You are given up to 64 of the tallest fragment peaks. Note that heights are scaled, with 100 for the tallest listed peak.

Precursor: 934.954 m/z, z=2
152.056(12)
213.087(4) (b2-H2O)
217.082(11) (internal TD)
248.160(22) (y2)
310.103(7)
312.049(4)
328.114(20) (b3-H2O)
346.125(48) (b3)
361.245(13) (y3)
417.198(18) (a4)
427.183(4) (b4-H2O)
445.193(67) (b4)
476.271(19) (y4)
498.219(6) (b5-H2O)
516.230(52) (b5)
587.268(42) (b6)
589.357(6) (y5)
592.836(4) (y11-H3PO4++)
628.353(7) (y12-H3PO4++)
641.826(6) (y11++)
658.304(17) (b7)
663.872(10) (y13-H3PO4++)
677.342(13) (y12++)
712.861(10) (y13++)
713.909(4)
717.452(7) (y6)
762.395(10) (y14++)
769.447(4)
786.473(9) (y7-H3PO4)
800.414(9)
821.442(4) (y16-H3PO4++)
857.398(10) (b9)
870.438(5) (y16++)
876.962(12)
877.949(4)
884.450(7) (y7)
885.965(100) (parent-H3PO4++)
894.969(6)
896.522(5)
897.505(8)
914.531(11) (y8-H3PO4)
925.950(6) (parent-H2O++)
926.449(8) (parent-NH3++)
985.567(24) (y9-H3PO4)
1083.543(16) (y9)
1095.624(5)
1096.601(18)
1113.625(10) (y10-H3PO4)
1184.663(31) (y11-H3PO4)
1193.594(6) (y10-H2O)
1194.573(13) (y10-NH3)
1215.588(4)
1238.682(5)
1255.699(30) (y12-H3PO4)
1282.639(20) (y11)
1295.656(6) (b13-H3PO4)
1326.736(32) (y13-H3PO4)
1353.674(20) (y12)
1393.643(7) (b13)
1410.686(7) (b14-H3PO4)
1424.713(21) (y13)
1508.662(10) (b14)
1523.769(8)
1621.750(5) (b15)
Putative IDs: {"[+42.0106]-STDVAAAQAQS[+79.9663]KIDLTK": 0.99}
Intensity explained: 88%
Backbone bonds with an ion: 14 of 16

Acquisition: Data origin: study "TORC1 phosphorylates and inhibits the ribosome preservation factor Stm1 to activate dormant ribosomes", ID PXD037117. The study's record names Saccharomyces cerevisiae and Homo sapiens. Recorded for this sample: extract: phosphopeptides (Fe(III)-IMAC enrichment). These spectra were measured on Orbitrap Fusion Lumos.